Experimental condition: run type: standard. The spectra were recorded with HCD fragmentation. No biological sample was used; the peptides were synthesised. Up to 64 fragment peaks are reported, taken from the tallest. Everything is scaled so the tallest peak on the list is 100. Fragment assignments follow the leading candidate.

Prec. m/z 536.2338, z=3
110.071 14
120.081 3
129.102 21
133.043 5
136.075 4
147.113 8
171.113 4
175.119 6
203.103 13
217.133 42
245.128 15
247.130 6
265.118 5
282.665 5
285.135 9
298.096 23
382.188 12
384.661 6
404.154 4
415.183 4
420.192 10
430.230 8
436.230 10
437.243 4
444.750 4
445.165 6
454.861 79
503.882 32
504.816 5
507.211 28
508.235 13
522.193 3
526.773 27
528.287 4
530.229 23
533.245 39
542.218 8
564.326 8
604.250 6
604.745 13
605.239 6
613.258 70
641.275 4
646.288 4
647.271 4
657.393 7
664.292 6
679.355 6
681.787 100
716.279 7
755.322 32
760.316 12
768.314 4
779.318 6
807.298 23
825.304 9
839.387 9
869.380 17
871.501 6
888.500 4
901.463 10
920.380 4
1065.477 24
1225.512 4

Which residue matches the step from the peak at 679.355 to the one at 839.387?
Gap of 160.032 observed, consistent with residue mass 160.031 for cysteine (C) with carbamidomethylation.

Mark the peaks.
- y1+ +R, 175.119
- y3+ +NF, 436.230
- y4+ +K, 564.326
- y4++, 282.665
- y5+ +D, 679.355
- y6+ +C[Carbamidomethyl], 839.387
- y6++, 420.192
- y8+ +PE, 1065.477
- y8++, 533.245
- y9+ +C[Carbamidomethyl], 1225.512
- y9++, 613.258
- y10++ +H, 681.787
- y10+++, 454.861
- y11++ +F, 755.322
- y11+++, 503.882
- b2+ +PF, 245.128
- b3+ +H, 382.188
- b4+ +C[Carbamidomethyl], 542.218
- b6+ +PE, 768.314
- b6++, 384.661
- b8++ +C[Carbamidomethyl]D, 522.193
- y9-H2O++, 604.250
- y9-NH3++, 604.745
- a2+, 217.133
- p-H2O+++, 530.229
- internal FH, 285.135
- internal HC[Carbamidomethyl], 298.096
- internal FHC[Carbamidomethyl], 445.165
- Imm-H, 110.071
- Imm-F, 120.081
- Imm-C(cam), 133.043

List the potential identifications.
PFHC[Carbamidomethyl]PEC[Carbamidomethyl]DKNFR (very strong)